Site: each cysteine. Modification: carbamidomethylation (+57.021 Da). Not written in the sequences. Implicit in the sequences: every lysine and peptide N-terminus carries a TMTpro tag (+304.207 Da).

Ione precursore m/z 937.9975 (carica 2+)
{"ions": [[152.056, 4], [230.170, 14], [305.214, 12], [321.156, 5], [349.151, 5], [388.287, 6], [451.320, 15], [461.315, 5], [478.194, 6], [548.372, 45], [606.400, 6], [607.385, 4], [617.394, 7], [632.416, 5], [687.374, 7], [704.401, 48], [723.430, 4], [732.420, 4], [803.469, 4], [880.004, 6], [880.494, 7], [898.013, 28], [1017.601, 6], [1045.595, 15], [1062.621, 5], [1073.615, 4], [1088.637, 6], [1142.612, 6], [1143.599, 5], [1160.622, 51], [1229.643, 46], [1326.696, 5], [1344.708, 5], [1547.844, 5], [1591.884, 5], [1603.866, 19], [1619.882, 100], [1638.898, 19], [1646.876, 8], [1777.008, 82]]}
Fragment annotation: 451.320 y(1), 548.372 y(2), 461.315 b(1), 704.401 b(4), 803.469 b(5), 1045.595 b(7), 1160.622 b(8), 617.394 y(3)-H3PO4, 732.420 y(4)-H3PO4, 1073.615 y(7)-H3PO4, 687.374 b(4)-NH3, 1142.612 b(8)-H2O, 1143.599 b(8)-NH3, 1229.643 b(9)-H3PO4, 1326.696 b(10)-H3PO4, 1017.601 a(7), 305.214 whole tag
Best hit: RAGDVLEDS[+79.9663]PK, probability 99%
Modified residues: phosphorylation on S9
Share of listed intensity explained: 45%
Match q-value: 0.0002
Protein match: Hepatoma-derived growth factor (Hdgf, P51859)
Protein positions: 157-167
Protein's organism: Mus musculus

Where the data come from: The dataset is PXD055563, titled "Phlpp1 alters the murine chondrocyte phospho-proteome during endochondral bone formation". This one is from Mus musculus. The sample: material: chondrocytes; extract: phosphopeptide enriched (Fe-NTA); fraction: 03. Proteins were subjected to digestion with trypsin. Source instrument: Orbitrap Fusion Lumos.